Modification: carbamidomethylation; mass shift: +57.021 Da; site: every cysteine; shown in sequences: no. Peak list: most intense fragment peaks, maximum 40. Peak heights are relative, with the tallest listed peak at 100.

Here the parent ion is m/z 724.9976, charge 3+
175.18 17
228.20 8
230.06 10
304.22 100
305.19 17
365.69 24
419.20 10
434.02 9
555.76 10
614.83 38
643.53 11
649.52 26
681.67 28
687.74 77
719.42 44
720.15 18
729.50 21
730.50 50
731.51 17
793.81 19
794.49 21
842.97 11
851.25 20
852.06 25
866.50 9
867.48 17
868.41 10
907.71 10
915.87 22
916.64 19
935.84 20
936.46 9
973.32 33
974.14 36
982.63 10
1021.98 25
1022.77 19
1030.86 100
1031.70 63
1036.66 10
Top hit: INN(+0.98)EDNSQFKDHPTLN(+0.98)ER
Conf.: 70%
Other possibilities: IN(+0.98)NEDNSQFKDHPTLN(+0.98)ER, probability 10%; INNEDN(+0.98)SQFKDHPTLN(+0.98)ER, probability 5%; INNEDNSQ(+0.98)FKDHPTLN(+0.98)ER, probability 5%
These differ only in where the modification sits.
Taxon: Homo sapiens
Precursor neutral mass: 2171.971 Da
Annotation under the best match:
ion	m/z
y1	175.18
b2	228.20
y2	304.22
y6++	365.69
y3	419.20
y9++	555.76
y16+++	649.52
y17+++	687.74
prec-H2O+++	719.42
y6	730.50
y6 isotope	731.51
y13++	793.81
y14++	851.25
y7	867.48
y7 isotope	868.41
y15++	915.87
b16++	935.84
y16++	973.32
y8	982.63
y17++	1030.86

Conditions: The sample was taken from Homo sapiens. Proteins were digested with trypsin. Spectra were acquired on Orbitrap Fusion Lumos. Low-resolution MS/MS; allow 0.5 m/z on fragment masses.